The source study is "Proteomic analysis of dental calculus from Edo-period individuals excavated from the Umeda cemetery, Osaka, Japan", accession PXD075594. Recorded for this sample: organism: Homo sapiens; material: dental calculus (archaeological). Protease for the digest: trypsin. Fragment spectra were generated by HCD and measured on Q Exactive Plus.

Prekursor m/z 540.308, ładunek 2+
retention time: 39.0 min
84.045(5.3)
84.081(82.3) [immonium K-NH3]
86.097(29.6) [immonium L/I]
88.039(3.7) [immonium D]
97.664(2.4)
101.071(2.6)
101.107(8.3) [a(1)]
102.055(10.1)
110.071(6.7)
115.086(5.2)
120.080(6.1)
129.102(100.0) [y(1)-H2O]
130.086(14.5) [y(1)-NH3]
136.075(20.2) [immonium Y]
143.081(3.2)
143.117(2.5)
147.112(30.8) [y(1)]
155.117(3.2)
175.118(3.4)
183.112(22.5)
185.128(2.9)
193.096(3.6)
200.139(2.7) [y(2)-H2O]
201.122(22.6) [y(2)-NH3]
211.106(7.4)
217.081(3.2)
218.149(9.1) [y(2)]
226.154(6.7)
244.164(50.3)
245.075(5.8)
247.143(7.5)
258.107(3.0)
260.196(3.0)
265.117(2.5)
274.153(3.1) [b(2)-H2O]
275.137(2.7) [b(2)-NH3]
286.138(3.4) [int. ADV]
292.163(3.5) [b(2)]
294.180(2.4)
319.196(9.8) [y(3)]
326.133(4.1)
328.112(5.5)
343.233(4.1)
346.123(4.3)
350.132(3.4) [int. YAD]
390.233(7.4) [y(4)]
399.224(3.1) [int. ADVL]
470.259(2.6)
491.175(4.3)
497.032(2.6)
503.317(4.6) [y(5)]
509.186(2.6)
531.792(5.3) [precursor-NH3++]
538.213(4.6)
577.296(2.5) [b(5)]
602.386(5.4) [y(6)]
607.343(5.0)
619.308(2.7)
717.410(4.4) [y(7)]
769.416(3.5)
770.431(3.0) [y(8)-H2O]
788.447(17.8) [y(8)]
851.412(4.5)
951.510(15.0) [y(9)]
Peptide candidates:
1. KYADVLATAK, probability 0.99
Modifications: none; Chemical formula: C49H82N12O15; Matched intensity: 65%; Backbone bonds with an ion: 9 of 9; Order not fixed by the main ion series: none